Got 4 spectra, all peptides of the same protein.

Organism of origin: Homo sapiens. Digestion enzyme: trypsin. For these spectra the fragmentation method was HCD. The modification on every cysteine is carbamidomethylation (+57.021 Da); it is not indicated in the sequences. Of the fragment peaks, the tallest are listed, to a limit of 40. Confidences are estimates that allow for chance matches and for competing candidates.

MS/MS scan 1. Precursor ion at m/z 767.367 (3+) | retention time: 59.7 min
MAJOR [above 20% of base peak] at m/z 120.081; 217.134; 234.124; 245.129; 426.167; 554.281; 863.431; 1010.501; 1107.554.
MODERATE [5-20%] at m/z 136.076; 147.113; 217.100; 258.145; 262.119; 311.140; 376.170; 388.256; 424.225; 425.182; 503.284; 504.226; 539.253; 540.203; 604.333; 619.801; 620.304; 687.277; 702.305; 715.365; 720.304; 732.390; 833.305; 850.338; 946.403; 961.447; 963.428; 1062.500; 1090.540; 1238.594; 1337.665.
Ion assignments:
m/z 147.113: y1
m/z 388.256: y3
m/z 503.284: y4
m/z 604.333: y5
m/z 732.390: y6
m/z 863.431: y7
m/z 1010.501: y8
m/z 1107.554: y9
m/z 554.281: y9 2+
m/z 1238.594: y10
m/z 619.801: y10 2+
m/z 1337.665: y11
m/z 262.119: b2
m/z 425.182: b3
m/z 687.277: b5
m/z 850.338: b6
m/z 963.428: b7
m/z 1062.500: b8
m/z 258.145: y2-NH3
m/z 715.365: y6-NH3
m/z 946.403: b7-NH3
m/z 234.124: a2
m/z 217.134: int. PF-CO
m/z 245.129: int. PF
m/z 311.140: int. FY
m/z 376.170: int. MPF
m/z 424.225: int. FYL
m/z 426.167: int. FYD
m/z 504.226: int. PFMQ
m/z 539.253: int. DFYL
m/z 720.304: int. PFMQTD
m/z 120.081: imm F
m/z 136.076: imm Y
m/z 620.304: y10 2+ isotope
Likeliest peptide: NFYDFYLVMPFMQTDLQK (0.99)

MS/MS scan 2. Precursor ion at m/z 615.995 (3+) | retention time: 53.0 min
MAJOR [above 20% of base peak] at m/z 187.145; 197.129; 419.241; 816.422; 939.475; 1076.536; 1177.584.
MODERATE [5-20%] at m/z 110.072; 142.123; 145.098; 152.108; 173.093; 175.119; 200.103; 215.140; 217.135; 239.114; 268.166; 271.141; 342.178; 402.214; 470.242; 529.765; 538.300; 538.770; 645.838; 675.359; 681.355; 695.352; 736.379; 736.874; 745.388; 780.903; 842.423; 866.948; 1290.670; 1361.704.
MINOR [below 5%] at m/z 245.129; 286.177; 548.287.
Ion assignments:
m/z 175.119: y1
m/z 419.241: y3
m/z 548.287: y4
m/z 695.352: y5
m/z 842.423: y6
m/z 939.475: y7
m/z 470.242: y7 2+
m/z 1076.536: y8
m/z 538.770: y8 2+
m/z 1177.584: y9
m/z 1290.670: y10
m/z 645.838: y10 2+
m/z 1361.704: y11
m/z 681.355: y11 2+
m/z 745.388: y12 2+
m/z 780.903: y13 2+
m/z 816.422: y14 2+
m/z 866.948: y15 2+
m/z 215.140: b2
m/z 286.177: b3
m/z 402.214: y3-NH3
m/z 529.765: y8-H2O 2+
m/z 736.379: y12-H2O 2+
m/z 736.874: y12-NH3 2+
m/z 197.129: b2-H2O
m/z 268.166: b3-H2O
m/z 538.300: b6-H2O
m/z 187.145: a2
m/z 145.098: int. TA-CO
m/z 173.093: int. TA
m/z 200.103: int. AQ
m/z 217.135: int. PF-CO
m/z 239.114: int. TH
m/z 245.129: int. PF
m/z 271.141: int. AAQ
m/z 342.178: int. AAQA
m/z 110.072: imm H
Likeliest peptide: LTAAQALTHPFFEPFR (0.99)

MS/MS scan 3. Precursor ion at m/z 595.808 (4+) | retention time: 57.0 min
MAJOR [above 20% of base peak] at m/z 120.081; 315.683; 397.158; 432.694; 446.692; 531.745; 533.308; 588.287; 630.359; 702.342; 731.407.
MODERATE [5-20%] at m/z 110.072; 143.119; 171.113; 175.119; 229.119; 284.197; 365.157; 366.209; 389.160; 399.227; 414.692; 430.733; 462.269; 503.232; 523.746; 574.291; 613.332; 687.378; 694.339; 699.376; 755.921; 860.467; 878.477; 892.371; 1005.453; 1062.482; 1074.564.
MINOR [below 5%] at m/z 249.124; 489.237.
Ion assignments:
m/z 175.119: y1
m/z 462.269: y4
m/z 533.308: y5
m/z 630.359: y6
m/z 315.683: y6 2+
m/z 731.407: y7
m/z 366.209: y7 2+
m/z 878.477: y8
m/z 699.376: y19 3+
m/z 397.158: b6 2+
m/z 892.371: b7
m/z 446.692: b7 2+
m/z 1005.453: b8
m/z 503.232: b8 2+
m/z 1062.482: b9
m/z 531.745: b9 2+
m/z 588.287: b10 2+
m/z 702.342: b12 2+
m/z 613.332: y6-NH3
m/z 860.467: y8-H2O
m/z 430.733: y8-H2O 2+
m/z 1074.564: y10-H2O
m/z 143.119: int. IG-CO
m/z 171.113: int. IG
m/z 229.119: int. LD
m/z 249.124: int. FT
m/z 284.197: int. IGL
m/z 399.227: int. GLLD
m/z 110.072: imm H
m/z 120.081: imm F
Likeliest peptide: HM[Oxidation]QHENVIGLLDVFTPASSLR (0.99)

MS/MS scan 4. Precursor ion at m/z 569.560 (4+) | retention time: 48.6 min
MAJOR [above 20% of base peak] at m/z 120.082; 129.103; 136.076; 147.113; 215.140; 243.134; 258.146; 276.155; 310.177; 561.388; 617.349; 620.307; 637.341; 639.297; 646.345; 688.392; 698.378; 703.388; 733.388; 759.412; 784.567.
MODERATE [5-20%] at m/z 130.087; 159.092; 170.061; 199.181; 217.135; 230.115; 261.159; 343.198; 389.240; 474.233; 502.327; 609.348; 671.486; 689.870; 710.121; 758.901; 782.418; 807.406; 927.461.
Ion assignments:
m/z 147.113: y1
m/z 276.155: y2
m/z 389.240: y3
m/z 502.327: y4
m/z 617.349: y5
m/z 688.392: y6
m/z 759.412: y7
m/z 698.378: y13 2+
m/z 620.307: b5
m/z 733.388: b6
m/z 646.345: b11 2+
m/z 758.901: b13 2+
m/z 129.103: y1-H2O
m/z 130.087: y1-NH3
m/z 258.146: y2-H2O
m/z 689.870: y13-NH3 2+
m/z 474.233: b4-H2O
m/z 637.341: b11-H2O 2+
m/z 215.140: int. LE-CO
m/z 230.115: int. TQ
m/z 243.134: int. LE
m/z 261.159: int. LF
m/z 343.198: int. TQL
m/z 120.082: imm F
Likeliest peptide: KDFTQLFPRASPQAADLLEK (0.99)

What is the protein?
Mitogen-activated protein kinase 13 (MAPK13, O15264).

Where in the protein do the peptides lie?
HMQHENVIGLLDVFTPASSLR (78-98), NFYDFYLVMPFMQTDLQK (99-116), KDFTQLFPRASPQAADLLEK (268-287), LTAAQALTHPFFEPFR (297-312).

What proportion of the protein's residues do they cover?
75 of 365 residues (21%).